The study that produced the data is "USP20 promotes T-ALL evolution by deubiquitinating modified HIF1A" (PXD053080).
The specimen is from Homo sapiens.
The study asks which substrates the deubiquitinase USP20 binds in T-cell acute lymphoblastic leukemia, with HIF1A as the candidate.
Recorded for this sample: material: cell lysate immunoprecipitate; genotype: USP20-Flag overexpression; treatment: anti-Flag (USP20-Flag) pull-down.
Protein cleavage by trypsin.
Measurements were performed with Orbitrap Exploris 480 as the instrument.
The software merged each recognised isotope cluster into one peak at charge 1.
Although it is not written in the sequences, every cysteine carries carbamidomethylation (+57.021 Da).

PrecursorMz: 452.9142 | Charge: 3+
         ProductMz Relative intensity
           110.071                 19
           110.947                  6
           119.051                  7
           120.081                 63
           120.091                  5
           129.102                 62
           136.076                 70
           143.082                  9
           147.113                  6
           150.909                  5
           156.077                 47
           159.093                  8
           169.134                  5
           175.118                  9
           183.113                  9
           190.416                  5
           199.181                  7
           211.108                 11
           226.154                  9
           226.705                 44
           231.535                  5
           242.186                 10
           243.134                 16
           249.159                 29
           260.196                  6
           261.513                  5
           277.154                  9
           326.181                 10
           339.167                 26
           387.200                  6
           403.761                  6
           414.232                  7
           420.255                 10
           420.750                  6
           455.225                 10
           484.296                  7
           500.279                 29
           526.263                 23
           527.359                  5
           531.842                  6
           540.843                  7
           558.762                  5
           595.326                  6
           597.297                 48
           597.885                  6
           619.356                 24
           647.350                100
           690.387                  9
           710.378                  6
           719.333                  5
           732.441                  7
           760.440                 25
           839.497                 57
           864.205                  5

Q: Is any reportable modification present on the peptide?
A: No.

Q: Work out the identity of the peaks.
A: 110.071 H immonium, 120.081 F immonium, 143.082 int(AA), 156.077 y1, 243.134 int(EL), 326.181 y3, 387.200 b3, 455.225 y4, 500.279 b4, 526.263 y5, 597.297 y6, 619.356 a5, 647.350 b5, 710.378 y7, 732.441 a6, 760.440 b6

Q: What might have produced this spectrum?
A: {"RTELFIAAEGIH": 0.99}

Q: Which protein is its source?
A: Large ribosomal subunit protein uL2 (RPL8, P62917), residues 72 to 83.